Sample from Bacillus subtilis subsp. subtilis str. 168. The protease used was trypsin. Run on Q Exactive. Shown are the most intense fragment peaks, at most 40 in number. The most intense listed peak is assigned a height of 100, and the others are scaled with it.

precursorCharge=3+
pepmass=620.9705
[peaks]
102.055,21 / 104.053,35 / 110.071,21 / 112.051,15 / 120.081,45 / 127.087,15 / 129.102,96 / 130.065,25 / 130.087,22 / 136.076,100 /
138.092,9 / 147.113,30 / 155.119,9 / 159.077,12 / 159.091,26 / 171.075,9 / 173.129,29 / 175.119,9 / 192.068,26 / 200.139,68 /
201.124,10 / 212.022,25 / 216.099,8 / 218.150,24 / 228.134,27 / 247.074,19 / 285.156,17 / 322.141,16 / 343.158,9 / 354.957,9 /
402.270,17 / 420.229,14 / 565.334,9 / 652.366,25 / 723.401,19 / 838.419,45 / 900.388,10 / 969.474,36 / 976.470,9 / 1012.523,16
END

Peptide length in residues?
16 residues long.

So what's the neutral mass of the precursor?
A neutral mass of 1859.890 Da follows from (m/z − 1.00728) × 3.

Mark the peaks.
147.11 [y1+] | 218.15 [y2+] | 402.27 [y4+] | 565.33 [y5+] | 652.37 [y6+] | 723.40 [y7+] | 838.42 [y8+] | 969.47 [y9+] | 420.23 [b3+] | 129.10 [y1-H2O+] | 130.09 [y1-NH3+] | 200.14 [y2-H2O+] | 201.12 [y2-NH3+] | 159.08 [int AS] | 216.10 [int NT] | 247.07 [int MD] | 322.14 [int ASY] | 104.05 [imm. M] | 136.08 [imm. Y] | 159.09 [imm. W]

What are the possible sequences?
YKQWNTAMDASYAIAK [99%]

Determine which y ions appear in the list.
y1, y2, y4, y5, y6, y7, y8 and y9.

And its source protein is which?
Uncharacterized protein YtoQ (ytoQ, O34305), residues 89 to 104.

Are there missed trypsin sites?
1, C-terminal to K2.

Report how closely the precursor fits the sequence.
Compared with the calculated m/z (620.9698), the error amounts to +1.1 ppm.